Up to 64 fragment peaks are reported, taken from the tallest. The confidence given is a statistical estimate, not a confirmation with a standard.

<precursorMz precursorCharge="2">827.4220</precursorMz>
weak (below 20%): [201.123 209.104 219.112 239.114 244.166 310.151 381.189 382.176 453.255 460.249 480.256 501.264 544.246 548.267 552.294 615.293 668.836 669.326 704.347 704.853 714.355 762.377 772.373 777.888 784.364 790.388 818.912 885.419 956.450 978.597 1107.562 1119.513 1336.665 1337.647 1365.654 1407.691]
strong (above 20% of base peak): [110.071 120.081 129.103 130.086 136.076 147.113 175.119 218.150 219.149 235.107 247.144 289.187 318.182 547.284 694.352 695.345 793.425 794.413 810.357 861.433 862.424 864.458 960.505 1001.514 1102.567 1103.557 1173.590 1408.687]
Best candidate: VFAYATHAVFSGNAAK [99%]
Elemental formula: C77H112N20O21; Precursor error: -1.0 ppm; Protein: Ribose-phosphate pyrophosphokinase (prs, Q9KQ22); Taxon: Vibrio cholerae; Neutral mass: 1652.829 Da
Marked peaks: 147.113 (y1), 218.150 (y2), 289.187 (y3), 460.249 (y5), 547.284 (y6), 694.352 (y7), 793.425 (y8), 864.458 (y9), 1001.514 (y10), 501.264 (y10^2), 1102.567 (y11), 1173.590 (y12), 1336.665 (y13), 668.836 (y13^2), 1407.691 (y14), 704.347 (y14^2), 777.888 (y15^2), 247.144 (b2), 318.182 (b3), 790.388 (b7), 861.433 (b8), 1107.562 (b10), 1365.654 (b13), 129.103 (y1-H2O), 130.086 (y1-NH3), 201.123 (y2-NH3), 695.345 (y14-H2O^2), 772.373 (b7-H2O), 219.149 (a2), 818.912 (parent-NH3^2), 209.104 (internal-HA), 219.112 (internal-FA), 235.107 (internal-AY), 239.114 (internal-TH), 310.151 (internal-ATH), 381.189 (internal-ATHA), 382.176 (internal-FAY), 110.071 (imm(H)), 120.081 (imm(F)), 136.076 (imm(Y)), 704.853 (y14^2 13C)

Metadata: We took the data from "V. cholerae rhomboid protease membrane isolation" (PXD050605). organism=Vibrio cholerae O1 biovar El Tor str. N16961. Sample details: strain: N16961; material: membrane fraction; fraction: gel band 10. Digestion protease: trypsin. The spectra were recorded on Orbitrap Fusion Lumos.